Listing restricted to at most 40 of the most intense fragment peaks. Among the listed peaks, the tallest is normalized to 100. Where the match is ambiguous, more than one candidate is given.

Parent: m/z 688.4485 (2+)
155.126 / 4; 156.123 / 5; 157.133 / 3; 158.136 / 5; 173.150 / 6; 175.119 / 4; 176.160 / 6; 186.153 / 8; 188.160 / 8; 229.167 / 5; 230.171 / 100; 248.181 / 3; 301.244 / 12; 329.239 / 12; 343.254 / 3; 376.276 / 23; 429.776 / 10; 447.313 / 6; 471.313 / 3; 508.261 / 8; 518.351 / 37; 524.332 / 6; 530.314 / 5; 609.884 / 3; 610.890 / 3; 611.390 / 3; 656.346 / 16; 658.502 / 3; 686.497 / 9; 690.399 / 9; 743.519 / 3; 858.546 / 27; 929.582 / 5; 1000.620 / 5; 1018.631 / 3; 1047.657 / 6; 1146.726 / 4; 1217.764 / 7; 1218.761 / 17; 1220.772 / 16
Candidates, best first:
* (tmt)-VK(tmt)GDAAK(tmt) 99%
Modified residues: a TMT 6/10/11-plex tag on the N-terminus, a TMT 6/10/11-plex tag on K2 and a TMT 6/10/11-plex tag on K7; Elemental formula: C53[13C]12H113N12[15N]3O16; Precursor mass error: +1.5 ppm; Explained intensity: 66%; Cleavages seen: 6 of 6; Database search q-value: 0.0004; Source protein: Histone H2A (EHUX00137_LOCUS16583, R1F8A1); Location: 5-11; Species: Emiliania huxleyi; Measured neutral mass: 1374.882 Da; Stretches of unproven order: none
Assigned peaks:
155.126 / 4 = ?; 156.123 / 5 = ?; 157.133 / 3 = ?; 158.136 / 5 = ?; 173.150 / 6 = ?; 175.119 / 4 = ?; 176.160 / 6 = ?; 186.153 / 8 = ?; 188.160 / 8 = ?; 229.167 / 5 = ?; 230.171 / 100 = intact tag; 248.181 / 3 = ?; 301.244 / 12 = a1; 329.239 / 12 = b1; 343.254 / 3 = ?; 376.276 / 23 = y1; 429.776 / 10 = b4(2+); 447.313 / 6 = y2; 471.313 / 3 = ?; 508.261 / 8 = ?; 518.351 / 37 = y3; 524.332 / 6 = y6(2+); 530.314 / 5 = internal K(tmt)GD; 609.884 / 3 = ?; 610.890 / 3 = ?; 611.390 / 3 = ?; 656.346 / 16 = ?; 658.502 / 3 = a2; 686.497 / 9 = b2; 690.399 / 9 = y5; 743.519 / 3 = b3; 858.546 / 27 = b4; 929.582 / 5 = b5; 1000.620 / 5 = b6; 1018.631 / 3 = ?; 1047.657 / 6 = y6; 1146.726 / 4 = ?; 1217.764 / 7 = ?; 1218.761 / 17 = ?; 1220.772 / 16 = ?

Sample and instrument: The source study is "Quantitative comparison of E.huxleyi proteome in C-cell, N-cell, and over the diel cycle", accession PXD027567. This one is from Emiliania huxleyi. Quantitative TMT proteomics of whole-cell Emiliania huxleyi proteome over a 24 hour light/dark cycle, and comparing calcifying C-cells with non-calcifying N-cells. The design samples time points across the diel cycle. The protease here was trypsin. The instrument in this experiment was Q Exactive HF; ions were fragmented by HCD.